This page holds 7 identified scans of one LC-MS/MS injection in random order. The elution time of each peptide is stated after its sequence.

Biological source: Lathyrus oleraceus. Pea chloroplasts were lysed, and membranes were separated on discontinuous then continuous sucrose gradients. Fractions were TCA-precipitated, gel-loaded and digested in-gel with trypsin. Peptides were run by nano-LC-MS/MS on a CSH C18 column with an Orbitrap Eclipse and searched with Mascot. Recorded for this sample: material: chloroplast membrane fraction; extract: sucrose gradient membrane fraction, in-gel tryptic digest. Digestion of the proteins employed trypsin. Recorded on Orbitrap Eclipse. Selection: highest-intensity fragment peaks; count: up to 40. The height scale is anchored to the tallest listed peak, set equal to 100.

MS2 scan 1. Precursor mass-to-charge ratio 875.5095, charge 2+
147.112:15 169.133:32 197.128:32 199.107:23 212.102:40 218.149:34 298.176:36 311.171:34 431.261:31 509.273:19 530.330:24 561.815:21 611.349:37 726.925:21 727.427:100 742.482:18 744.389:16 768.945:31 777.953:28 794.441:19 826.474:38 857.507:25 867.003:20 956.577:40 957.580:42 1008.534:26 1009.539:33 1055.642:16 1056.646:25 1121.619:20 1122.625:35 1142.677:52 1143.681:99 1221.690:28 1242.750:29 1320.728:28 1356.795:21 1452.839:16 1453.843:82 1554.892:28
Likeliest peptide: VPTPNVSVVDLVVNVAK
Conf.: 99%
Explained peaks: 147.112 = y1 | 218.149 = y2 | 431.261 = y4 | 530.330 = y5 | 742.482 = y7 | 857.507 = y8 | 956.577 = y9 | 1055.642 = y10 | 1142.677 = y11 | 1452.839 = y14 | 726.925 = y14 2+ | 197.128 = b2 | 298.176 = b3 | 509.273 = b5 | 794.441 = b8 | 1008.534 = b10 | 1121.619 = b11 | 169.133 = a2 | 867.003 = parent-NH3 2+ | 199.107 = int. PT | 212.102 = int. PN | 311.171 = int. PNV | 957.580 = y9 iso1 | 1009.539 = b10 iso1
Eluted at 101.5 min

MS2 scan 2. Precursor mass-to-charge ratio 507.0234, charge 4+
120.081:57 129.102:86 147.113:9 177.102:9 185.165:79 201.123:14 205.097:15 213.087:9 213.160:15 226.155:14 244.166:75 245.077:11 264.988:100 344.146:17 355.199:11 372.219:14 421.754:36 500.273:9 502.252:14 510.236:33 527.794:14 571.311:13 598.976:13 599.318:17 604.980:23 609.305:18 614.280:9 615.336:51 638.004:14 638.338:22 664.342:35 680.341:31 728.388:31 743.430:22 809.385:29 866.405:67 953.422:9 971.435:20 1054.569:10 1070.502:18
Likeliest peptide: LVEDIKGESPDVKIEEPK
Conf.: 99%
Explained peaks: 147.113 = y1 | 244.166 = y2 | 502.252 = y4 | 615.336 = y5 | 743.430 = y6 | 372.219 = y6 2+ | 421.754 = y7 2+ | 527.794 = y9 2+ | 571.311 = y10 2+ | 664.342 = y12 2+ | 728.388 = y13 2+ | 604.980 = y16 3+ | 638.004 = y17 3+ | 213.160 = b2 | 129.102 = y1-H2O | 226.155 = y2-H2O | 355.199 = y3-H2O | 185.165 = a2 | 213.087 = int. PD | 245.077 = int. ED | 344.146 = int. VED | 500.273 = int. KIEE | 638.338 = y17 3+ iso1
Eluted at 51.0 min

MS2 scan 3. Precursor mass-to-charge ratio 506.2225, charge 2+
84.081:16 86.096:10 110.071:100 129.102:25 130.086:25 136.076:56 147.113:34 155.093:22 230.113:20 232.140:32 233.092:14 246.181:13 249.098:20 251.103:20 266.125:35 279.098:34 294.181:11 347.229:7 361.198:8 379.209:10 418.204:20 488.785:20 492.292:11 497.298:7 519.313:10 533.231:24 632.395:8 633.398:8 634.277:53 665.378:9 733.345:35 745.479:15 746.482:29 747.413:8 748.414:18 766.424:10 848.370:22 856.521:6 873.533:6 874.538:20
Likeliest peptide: YDVTDADGR
Conf.: 99%
Explained peaks: 232.140 = y2 | 418.204 = y4 | 533.231 = y5 | 634.277 = y6 | 733.345 = y7 | 848.370 = y8 | 279.098 = b2 | 251.103 = a2 | 136.076 = imm(Y)
Probably mixed in: HQLITATVK (2+), giving 147.113 = y1 | 246.181 = y2 | 266.125 = b2 | 347.229 = y3 | 379.209 = b3 | 492.292 = b4 | 519.313 = y5 | 632.395 = y6 | 745.479 = y7 | 873.533 = y8
Eluted at 20.1 min

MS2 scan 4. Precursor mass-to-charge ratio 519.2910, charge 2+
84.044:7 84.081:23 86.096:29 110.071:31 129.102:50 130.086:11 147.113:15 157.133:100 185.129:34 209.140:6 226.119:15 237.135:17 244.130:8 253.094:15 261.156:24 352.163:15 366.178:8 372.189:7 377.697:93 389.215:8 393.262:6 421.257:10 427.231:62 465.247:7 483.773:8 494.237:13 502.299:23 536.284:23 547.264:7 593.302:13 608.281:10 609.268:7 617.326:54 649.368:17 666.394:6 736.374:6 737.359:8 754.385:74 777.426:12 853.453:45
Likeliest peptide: AIVHDLQNK
Conf.: 99%
Explained peaks: 147.113 = y1 | 261.156 = y2 | 389.215 = y3 | 502.299 = y4 | 617.326 = y5 | 754.385 = y6 | 377.697 = y6 2+ | 853.453 = y7 | 427.231 = y7 2+ | 483.773 = y8 2+ | 185.129 = b2 | 421.257 = b4 | 536.284 = b5 | 649.368 = b6 | 777.426 = b7 | 129.102 = y1-H2O | 130.086 = y1-NH3 | 244.130 = y2-NH3 | 372.189 = y3-NH3 | 736.374 = y6-H2O | 737.359 = y6-NH3 | 157.133 = a2 | 393.262 = a4 | 209.140 = int. VH-CO | 237.135 = int. VH | 253.094 = int. HD | 352.163 = int. VHD | 366.178 = int. HDL | 465.247 = int. IVHD | 494.237 = int. HDLQ | 84.044 = imm(Q-NH3) | 84.081 = imm(K-NH3) | 86.096 = imm(L/I) | 110.071 = imm(H)
Eluted at 16.2 min

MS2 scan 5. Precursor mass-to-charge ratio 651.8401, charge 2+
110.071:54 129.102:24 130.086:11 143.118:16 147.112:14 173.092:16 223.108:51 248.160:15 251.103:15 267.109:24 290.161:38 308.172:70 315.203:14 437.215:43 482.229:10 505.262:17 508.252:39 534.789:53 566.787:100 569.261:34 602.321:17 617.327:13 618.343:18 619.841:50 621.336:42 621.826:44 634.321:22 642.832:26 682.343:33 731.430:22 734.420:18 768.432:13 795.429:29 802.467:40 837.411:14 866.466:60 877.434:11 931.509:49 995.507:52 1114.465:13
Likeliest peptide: GIHEALISSM[+15.9949]TK
Conf.: 99%
Explained peaks: 147.112 = y1 | 248.160 = y2 | 482.229 = y4 | 569.261 = y5 | 682.343 = y6 | 795.429 = y7 | 866.466 = y8 | 995.507 = y9 | 566.787 = y10 2+ | 308.172 = b3 | 437.215 = b4 | 508.252 = b5 | 621.336 = b6 | 734.420 = b7 | 129.102 = y1-H2O | 130.086 = y1-NH3 | 505.262 = y5-CH4SO | 618.343 = y6-CH4SO | 731.430 = y7-CH4SO | 802.467 = y8-CH4SO | 931.509 = y9-CH4SO | 534.789 = y10-CH4SO 2+ | 290.161 = b3-H2O | 143.118 = a2 | 619.841 = parent-CH4SO 2+ | 642.832 = parent-H2O 2+ | 267.109 = int. HE | 110.071 = imm(H)
Eluted at 26.7 min

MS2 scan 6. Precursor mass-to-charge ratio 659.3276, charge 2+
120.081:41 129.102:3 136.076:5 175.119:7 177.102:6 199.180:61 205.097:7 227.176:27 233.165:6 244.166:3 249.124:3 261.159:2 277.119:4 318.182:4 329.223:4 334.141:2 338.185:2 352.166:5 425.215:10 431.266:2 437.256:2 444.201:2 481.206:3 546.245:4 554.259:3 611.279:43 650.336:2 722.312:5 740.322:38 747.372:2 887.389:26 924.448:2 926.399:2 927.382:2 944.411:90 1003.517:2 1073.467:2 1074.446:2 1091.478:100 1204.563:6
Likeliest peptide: LLFGFEGESYR
Conf.: 99%
Explained peaks: 175.119 = y1 | 338.185 = y2 | 425.215 = y3 | 554.259 = y4 | 611.279 = y5 | 740.322 = y6 | 887.389 = y7 | 444.201 = y7 2+ | 944.411 = y8 | 1091.478 = y9 | 546.245 = y9 2+ | 1204.563 = y10 | 227.176 = b2 | 431.266 = b4 | 722.312 = y6-H2O | 926.399 = y8-H2O | 927.382 = y8-NH3 | 1073.467 = y9-H2O | 1074.446 = y9-NH3 | 199.180 = a2 | 177.102 = int. FG-CO | 205.097 = int. FG | 233.165 = int. LF-CO | 249.124 = int. FE-CO | 261.159 = int. LF | 277.119 = int. FE | 318.182 = int. LFG | 334.141 = int. GFE | 352.166 = int. FGF | 481.206 = int. FGFE | 120.081 = imm(F) | 136.076 = imm(Y)
Eluted at 80.4 min

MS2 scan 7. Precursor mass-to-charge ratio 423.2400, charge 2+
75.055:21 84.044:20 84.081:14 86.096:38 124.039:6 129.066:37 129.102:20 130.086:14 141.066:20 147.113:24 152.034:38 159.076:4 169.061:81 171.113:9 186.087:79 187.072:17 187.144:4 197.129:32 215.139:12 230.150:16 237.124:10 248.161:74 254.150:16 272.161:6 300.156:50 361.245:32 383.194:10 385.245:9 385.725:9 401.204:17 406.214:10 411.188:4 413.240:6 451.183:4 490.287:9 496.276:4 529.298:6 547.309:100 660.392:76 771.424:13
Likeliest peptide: GQIGEITK
Conf.: 99%
Explained peaks: 147.113 = y1 | 248.161 = y2 | 361.245 = y3 | 490.287 = y4 | 547.309 = y5 | 660.392 = y6 | 186.087 = b2 | 129.102 = y1-H2O | 130.086 = y1-NH3 | 230.150 = y2-H2O | 529.298 = y5-H2O | 771.424 = y7-NH3 | 385.725 = y7-H2O 2+ | 169.061 = b2-NH3 | 159.076 = int. GE-CO | 171.113 = int. IG | 187.072 = int. GE | 187.144 = int. IT-CO | 197.129 = int. IT-H2O | 215.139 = int. IT | 300.156 = int. IGE | 401.204 = int. GEIT | 413.240 = int. IGEI | 84.044 = imm(E-H2O) | 84.081 = imm(K-NH3) | 86.096 = imm(L/I)
Eluted at 18.2 min